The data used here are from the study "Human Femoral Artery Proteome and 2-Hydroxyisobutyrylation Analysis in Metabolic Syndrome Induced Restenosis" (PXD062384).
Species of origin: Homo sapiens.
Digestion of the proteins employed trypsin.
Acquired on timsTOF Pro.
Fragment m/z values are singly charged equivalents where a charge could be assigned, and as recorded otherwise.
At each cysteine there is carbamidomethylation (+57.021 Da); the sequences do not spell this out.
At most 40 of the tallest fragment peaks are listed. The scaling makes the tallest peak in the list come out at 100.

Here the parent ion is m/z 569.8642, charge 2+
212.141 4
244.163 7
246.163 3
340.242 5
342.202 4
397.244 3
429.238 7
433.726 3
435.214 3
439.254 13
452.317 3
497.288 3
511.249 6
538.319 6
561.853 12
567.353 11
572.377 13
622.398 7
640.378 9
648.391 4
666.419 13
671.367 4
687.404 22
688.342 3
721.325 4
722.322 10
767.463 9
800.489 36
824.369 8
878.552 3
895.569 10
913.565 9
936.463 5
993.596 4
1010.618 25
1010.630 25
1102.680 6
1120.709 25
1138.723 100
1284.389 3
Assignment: KPILDVTKPK
Conf.: very high, 99%
Mods: none
Chemical formula: C53H95N13O14
Calculated mass: 1137.7121 Da
Backbone bonds with an ion: 8 of 9
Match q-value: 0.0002
Source protein: Leucine zipper transcription factor-like protein 1 (LZTFL1, Q9NQ48)
Position in protein: 128-137
Protein's organism: Homo sapiens
Order not shown by the fragments: P9-K10
Annotated peaks: y2 at 244.16, y5 at 572.38, y6 at 687.40, y7 at 800.49, y8 at 913.57, y9 at 1010.63, b4 at 452.32, b5 at 567.35, b6 at 666.42, b7 at 767.46, b8 at 895.57, y9-NH3 at 993.60, b8-NH3 at 878.55, precursor at 1138.72, internal ILD at 342.20, internal LDVT at 429.24, internal PILD at 439.25